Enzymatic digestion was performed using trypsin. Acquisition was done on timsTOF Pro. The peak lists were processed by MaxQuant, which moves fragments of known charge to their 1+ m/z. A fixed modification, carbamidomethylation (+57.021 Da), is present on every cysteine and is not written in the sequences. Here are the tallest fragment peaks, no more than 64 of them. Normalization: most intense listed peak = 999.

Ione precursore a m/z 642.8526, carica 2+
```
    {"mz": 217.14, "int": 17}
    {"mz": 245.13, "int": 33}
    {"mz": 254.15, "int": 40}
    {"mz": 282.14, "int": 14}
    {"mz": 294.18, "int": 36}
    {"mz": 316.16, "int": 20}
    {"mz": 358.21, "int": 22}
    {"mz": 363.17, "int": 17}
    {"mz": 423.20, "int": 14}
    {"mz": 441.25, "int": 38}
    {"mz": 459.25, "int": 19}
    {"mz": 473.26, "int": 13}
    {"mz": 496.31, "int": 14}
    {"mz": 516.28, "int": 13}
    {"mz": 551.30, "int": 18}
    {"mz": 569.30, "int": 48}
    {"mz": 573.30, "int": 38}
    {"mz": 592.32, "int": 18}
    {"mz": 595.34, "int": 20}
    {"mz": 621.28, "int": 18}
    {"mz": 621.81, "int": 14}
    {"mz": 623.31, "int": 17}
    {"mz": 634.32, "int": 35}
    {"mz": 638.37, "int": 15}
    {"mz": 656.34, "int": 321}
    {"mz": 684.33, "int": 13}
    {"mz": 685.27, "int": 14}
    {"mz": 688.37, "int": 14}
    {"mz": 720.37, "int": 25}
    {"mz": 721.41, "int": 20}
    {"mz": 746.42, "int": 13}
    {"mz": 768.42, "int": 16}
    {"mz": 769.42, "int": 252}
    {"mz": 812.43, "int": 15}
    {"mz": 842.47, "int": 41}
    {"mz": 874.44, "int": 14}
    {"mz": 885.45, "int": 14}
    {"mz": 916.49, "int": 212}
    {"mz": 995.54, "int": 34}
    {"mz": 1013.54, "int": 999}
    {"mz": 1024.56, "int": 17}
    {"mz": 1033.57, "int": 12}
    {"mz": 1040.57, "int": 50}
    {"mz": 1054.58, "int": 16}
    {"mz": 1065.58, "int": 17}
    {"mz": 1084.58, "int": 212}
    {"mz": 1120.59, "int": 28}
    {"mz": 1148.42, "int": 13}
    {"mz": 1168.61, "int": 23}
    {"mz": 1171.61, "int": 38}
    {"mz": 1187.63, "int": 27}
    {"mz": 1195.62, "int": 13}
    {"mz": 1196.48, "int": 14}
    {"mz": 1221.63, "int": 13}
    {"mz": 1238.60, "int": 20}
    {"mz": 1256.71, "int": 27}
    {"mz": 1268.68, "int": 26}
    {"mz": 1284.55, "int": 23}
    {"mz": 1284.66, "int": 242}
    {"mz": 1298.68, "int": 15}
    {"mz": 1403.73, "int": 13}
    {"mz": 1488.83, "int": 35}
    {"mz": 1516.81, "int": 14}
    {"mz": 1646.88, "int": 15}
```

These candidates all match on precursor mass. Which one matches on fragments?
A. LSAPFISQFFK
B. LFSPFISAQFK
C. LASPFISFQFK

Answer: A
The b and y ions that match come to 10 for A, 4 for B and 8 for C.

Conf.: 0.99
Identified fragments:
y8: 1013.54
y5: 656.34
y6: 769.42
y7: 916.49
y9: 1084.58
y4: 569.30
b3-H2O: 254.15
internal-PFISQ: 573.30
y10: 1171.61
y3: 441.25
y2: 294.18
internal-PF: 245.13
internal-PFISQF: 720.37
internal-PFI: 358.21
internal-APF: 316.16
y4-H2O: 551.30
internal-SQF: 363.17
internal-QFF: 423.20
b5: 516.28